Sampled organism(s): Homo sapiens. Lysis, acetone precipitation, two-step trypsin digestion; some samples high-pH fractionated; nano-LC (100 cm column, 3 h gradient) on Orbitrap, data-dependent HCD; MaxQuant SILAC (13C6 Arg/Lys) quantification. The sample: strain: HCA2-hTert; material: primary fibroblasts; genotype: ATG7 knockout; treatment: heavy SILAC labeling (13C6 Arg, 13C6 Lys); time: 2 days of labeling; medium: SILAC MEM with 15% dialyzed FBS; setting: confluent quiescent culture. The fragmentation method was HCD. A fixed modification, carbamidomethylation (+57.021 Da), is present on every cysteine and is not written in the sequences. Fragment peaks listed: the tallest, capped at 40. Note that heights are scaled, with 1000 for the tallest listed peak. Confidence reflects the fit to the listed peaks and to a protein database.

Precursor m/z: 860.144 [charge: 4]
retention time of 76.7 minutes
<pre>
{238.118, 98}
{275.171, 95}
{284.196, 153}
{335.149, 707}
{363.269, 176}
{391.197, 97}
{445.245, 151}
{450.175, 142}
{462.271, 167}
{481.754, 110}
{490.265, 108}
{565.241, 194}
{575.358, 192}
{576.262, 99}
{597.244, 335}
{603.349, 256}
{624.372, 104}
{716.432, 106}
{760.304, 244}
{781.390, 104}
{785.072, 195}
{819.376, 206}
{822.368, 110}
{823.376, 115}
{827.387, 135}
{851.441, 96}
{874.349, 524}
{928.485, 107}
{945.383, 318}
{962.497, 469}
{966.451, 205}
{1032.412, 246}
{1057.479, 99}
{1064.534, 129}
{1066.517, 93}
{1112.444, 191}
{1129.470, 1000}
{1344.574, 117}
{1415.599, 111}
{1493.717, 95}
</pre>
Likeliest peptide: YGVGLLIAGYDDMGPHIFQTCPSANYFDCR (strong)
Formula: C153H221N39O46S3 | Cleavages seen: 12 of 29 | Source protein: Proteasome subunit alpha type-1 (PSMA1, P25786) | Location: 128-157 | Taxon: Homo sapiens
Peak assignments:
ion	m/z
y2	335.149
y3	450.175
y4	597.244
y5	760.304
y6	874.349
y7	945.383
y8	1032.412
y9	1129.470
y9^2+	565.241
y29^4+	819.376
b5	490.265
b6	603.349
b7	716.432
y9-NH3	1112.444
b20-NH3^2+	1066.517
a5	462.271
internal GLL	284.196